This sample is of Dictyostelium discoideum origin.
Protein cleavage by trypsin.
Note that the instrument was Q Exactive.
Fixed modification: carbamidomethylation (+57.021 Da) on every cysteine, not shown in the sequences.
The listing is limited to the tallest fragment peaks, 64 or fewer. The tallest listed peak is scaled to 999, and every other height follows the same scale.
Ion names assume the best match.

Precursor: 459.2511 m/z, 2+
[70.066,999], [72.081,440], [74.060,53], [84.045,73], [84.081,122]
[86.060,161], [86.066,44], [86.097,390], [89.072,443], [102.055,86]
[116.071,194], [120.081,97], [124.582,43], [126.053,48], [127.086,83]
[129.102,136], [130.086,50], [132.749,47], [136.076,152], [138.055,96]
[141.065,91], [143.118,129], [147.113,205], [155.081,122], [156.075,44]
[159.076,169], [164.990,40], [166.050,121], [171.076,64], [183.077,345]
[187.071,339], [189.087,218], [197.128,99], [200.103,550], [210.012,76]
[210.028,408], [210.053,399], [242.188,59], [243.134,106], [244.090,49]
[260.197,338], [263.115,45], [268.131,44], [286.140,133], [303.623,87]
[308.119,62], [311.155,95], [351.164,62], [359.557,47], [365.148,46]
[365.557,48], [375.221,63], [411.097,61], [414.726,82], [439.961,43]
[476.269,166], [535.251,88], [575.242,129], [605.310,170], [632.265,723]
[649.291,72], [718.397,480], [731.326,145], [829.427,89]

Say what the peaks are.
74.060 is T immonium, 84.045 is E-H2O immonium, 84.081 is K-NH3 immonium, 86.097 is L/I immonium, 102.055 is E immonium, 129.102 is y1-H2O, 130.086 is y1-NH3, 147.113 is y1, 183.077 is b2-NH3, 200.103 is b2, 242.188 is y2-H2O, 260.197 is y2, 375.221 is y3, 414.726 is y7-H2O²⁺, 476.269 is y4, 605.310 is y5, 718.397 is y6, 829.427 is y7-NH3

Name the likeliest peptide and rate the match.
- AQLETDLK | 99%

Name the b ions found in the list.
b2.

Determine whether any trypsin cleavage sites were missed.
No.

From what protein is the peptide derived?
Saposin B domain-containing protein (DDB_G0292508, Q54D30), residues 59 to 66.